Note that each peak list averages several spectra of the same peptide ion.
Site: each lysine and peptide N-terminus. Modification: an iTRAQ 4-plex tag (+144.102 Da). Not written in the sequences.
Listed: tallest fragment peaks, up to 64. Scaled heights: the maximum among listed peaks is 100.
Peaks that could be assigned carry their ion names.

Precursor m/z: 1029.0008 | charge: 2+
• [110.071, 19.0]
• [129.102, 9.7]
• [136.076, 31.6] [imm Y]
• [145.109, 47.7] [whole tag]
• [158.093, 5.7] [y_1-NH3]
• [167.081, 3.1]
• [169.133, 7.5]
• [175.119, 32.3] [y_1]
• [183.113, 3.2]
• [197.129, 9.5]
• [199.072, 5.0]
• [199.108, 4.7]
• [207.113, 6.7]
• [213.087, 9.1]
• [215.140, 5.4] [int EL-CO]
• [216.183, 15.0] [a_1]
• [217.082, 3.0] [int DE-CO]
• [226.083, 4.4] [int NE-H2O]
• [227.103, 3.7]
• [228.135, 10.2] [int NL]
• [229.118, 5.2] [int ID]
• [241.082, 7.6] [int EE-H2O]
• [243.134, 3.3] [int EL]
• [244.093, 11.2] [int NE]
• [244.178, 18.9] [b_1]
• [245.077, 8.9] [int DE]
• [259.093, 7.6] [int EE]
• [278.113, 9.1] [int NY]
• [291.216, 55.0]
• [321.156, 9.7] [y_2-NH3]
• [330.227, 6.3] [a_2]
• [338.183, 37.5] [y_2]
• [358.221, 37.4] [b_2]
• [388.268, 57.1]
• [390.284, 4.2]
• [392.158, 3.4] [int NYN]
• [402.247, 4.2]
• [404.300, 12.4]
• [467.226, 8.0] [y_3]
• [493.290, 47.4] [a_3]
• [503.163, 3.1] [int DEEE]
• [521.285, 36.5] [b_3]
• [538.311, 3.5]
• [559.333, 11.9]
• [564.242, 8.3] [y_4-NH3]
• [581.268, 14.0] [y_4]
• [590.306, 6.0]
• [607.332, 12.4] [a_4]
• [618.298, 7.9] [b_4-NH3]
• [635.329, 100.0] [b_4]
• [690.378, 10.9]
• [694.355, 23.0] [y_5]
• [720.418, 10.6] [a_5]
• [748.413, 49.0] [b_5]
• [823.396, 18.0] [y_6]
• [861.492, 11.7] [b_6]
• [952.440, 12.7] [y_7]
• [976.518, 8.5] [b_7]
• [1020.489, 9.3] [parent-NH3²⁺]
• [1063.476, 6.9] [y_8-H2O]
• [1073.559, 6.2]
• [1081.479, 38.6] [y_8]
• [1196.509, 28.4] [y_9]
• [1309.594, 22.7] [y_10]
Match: VNYNLIDEEELNEYR
Match confidence: near certain, 99%
Mods: only the fixed ones
Elemental formula: C87[13C]3H137N22[15N]O32
Monoisotopic mass: 2055.9871 Da
Matched intensity: 76%
Cleavages seen: 14 of 14

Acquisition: Sample: Plasmodium falciparum. The fragmentation method was HCD.